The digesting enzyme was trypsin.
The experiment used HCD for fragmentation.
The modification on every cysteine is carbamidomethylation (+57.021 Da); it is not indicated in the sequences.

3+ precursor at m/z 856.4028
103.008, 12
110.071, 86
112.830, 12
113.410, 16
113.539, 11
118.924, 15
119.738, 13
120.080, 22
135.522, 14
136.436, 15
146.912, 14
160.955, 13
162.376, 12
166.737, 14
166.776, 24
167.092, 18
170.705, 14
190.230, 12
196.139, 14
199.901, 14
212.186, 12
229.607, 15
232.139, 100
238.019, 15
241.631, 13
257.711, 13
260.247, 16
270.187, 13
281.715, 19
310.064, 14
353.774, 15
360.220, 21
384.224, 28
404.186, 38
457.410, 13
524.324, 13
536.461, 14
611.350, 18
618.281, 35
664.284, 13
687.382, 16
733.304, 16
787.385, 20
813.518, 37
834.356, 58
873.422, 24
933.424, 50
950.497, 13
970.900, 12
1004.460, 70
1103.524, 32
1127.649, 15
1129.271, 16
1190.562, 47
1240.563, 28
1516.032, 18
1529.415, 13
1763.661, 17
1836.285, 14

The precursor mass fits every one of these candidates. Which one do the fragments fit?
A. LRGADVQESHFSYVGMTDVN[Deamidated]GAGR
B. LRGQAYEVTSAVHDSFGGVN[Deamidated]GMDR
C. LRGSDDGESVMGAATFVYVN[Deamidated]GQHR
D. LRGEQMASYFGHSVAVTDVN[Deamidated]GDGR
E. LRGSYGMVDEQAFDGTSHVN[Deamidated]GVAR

D fits best. b and y ions matched: 3 for A, 1 for B, 1 for C, 12 for D and 1 for E.

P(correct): 0.99
Peak identities:
110.071: imm H
120.080: imm F
232.139: y2
270.187: b2
404.186: y4
618.281: y6
733.304: y7
834.356: y8
873.422: b8
933.424: y9
1004.460: y10
1103.524: y11
1190.562: y12
1240.563: b11